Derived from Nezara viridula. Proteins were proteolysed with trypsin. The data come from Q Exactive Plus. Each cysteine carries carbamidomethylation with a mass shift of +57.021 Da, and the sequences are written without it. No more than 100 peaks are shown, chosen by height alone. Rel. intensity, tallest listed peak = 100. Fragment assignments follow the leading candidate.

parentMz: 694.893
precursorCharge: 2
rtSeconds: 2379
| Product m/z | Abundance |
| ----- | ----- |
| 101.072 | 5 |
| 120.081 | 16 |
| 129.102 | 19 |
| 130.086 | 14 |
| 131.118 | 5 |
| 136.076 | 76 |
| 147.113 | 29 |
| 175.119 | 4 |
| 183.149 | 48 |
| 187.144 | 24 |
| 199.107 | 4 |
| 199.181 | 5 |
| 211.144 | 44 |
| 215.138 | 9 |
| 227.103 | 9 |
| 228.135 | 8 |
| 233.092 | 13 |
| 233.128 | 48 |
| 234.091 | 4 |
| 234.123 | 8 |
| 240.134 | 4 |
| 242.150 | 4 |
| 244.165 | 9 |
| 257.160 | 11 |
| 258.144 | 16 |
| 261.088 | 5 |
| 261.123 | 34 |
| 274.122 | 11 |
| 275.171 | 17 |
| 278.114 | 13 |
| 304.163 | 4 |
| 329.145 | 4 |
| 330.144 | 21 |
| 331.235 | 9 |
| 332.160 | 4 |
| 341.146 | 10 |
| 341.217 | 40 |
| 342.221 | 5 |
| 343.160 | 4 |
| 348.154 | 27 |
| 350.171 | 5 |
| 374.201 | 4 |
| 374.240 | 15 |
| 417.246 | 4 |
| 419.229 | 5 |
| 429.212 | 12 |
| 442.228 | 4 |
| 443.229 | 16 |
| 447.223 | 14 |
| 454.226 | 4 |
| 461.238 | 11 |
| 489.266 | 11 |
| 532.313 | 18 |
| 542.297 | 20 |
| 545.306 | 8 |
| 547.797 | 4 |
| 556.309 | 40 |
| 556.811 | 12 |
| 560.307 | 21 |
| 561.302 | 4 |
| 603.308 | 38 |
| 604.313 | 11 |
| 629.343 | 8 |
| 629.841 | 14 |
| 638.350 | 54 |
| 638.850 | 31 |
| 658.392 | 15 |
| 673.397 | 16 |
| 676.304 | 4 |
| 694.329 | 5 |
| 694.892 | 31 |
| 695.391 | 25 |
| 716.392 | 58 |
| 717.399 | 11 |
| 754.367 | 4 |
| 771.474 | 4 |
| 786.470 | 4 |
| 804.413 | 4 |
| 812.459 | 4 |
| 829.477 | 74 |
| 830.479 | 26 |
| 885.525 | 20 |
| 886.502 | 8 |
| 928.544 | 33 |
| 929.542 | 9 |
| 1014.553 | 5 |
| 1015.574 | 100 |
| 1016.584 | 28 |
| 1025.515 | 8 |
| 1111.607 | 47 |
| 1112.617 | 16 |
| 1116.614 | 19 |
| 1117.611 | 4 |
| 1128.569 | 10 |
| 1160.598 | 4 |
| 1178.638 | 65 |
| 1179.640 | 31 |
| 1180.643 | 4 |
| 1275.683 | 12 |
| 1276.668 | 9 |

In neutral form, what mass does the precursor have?
(m/z − 1.00728) × 2 = 1387.771 Da.

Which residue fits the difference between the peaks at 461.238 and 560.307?
The match is valine (V): gap 99.069, residue mass 99.068.

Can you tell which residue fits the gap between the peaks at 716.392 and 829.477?
The separation is 113.085, consistent with leucine or isoleucine (L/I) at residue mass 113.084.

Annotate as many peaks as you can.
y1 +K at 147.113, y2 +Q at 275.171, y3 +V at 374.240, y4 +D at 489.266, y5 +N at 603.308, y6 +I at 716.392, y7 +L at 829.477, y8 +V at 928.544, y9 +S at 1015.574, y10 +Y at 1178.638, y11 +P at 1275.683, y11^2+ at 638.350, b2 +LP at 211.144, b4 +YS at 461.238, b5 +V at 560.307, b7 +LI at 786.470, y1-H2O at 129.102, y1-NH3 at 130.086, y2-H2O at 257.160, y2-NH3 at 258.144, y11-H2O^2+ at 629.343, y11-NH3^2+ at 629.841, b4-H2O at 443.229, b5-H2O at 542.297, a2 at 183.149, a5 at 532.313, precursor^2+ at 694.892, internal IN at 228.135, internal PY-CO at 233.128, internal PY at 261.123, internal NDV at 329.145, internal PYS-H2O at 330.144, internal YSV-H2O at 332.160, internal LIN at 341.217, internal IND at 343.160, internal PYS at 348.154, internal YSV at 350.171, internal INDV at 442.228, internal PYSV at 447.223, immonium Q at 101.072, immonium Y at 136.076, internal LIN 13C at 342.221, y5 13C at 604.313, y11^2+ 13C at 638.850, precursor^2+ 13C at 695.391, y6 13C at 717.399, y7 13C at 830.479, y8 13C at 929.542, y9 13C at 1016.584, y10 13C at 1179.640, y10 13C2 at 1180.643

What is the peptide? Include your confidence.
#1 LPYSVLINDVQK (99%)
Probable co-eluting peptide: YNPENLLQLER [z=2] - y1 at 175.119, b2 at 278.114, y2 at 304.163, y3 at 417.246, y4 at 545.306, y6 at 771.474, y8 at 1014.553, y9 at 1111.607